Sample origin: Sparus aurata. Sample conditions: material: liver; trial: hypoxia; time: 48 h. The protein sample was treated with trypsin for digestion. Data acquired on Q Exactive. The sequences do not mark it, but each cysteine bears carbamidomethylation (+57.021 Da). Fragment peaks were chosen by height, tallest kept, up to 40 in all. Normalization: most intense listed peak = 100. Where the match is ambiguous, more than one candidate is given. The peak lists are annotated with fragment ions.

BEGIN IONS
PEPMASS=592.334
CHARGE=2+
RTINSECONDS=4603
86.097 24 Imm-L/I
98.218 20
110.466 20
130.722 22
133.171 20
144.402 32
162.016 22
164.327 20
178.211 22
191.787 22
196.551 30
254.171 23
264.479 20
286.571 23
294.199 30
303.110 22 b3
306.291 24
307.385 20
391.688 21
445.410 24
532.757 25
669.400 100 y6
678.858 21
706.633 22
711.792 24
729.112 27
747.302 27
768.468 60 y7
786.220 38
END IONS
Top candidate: MGNIVPLNVAR - probable
Molecular formula: C51H90N16O14S
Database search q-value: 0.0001
Source protein: Cytochrome P450 2J6-like (LOC115591998, A0A671W4V2)
Protein's organism: Sparus aurata
Precursor neutral mass: 1182.653 Da
Order not fixed by the main ion series: M1-N3, P6-R11